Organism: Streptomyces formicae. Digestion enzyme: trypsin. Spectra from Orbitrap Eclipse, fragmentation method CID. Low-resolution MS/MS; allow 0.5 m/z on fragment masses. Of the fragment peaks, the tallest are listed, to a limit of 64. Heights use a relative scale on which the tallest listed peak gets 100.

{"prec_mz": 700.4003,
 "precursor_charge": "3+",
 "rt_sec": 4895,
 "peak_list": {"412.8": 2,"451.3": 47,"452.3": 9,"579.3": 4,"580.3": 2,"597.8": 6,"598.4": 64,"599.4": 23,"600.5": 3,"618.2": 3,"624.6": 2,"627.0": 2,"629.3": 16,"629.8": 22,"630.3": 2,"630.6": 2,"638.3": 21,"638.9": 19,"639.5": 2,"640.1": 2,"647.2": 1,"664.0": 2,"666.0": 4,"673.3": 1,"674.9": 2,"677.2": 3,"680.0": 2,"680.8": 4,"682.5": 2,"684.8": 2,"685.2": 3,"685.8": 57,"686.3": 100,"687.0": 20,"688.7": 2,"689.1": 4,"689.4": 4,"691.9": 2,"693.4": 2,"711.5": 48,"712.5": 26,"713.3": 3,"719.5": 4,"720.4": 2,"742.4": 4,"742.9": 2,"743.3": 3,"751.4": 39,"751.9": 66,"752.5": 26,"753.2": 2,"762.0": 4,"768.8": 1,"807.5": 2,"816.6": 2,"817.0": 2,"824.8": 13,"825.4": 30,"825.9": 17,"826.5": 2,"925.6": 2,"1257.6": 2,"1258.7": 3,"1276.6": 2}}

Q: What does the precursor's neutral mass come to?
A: Computed: 2098.179 Da. Method: (m/z − 1.00728) × 3.

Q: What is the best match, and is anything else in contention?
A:
#1 (tmtpro)-AIETPDDQTIIFK(tmtpro) (confidence 0.99)

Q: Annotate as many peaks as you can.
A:
y1 451.3
y1 M+1 452.3
y2 598.4
y2 M+1 599.4
b9-H2O 2+ 629.3
b9 2+ 638.3
b10-H2O 2+ 685.8
y3 711.5
y3 M+1 712.5
b4 719.5
b4 M+1 720.4
b11-H2O 2+ 742.4
b11 2+ 751.4
b12 2+ 825.4
y5 925.6
b9-NH3 1258.7

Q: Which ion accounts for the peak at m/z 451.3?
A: m/z 451.3 represents y1, namely the last residue (K), charge 1+.

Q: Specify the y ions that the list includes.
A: y1, y2, y3 and y5.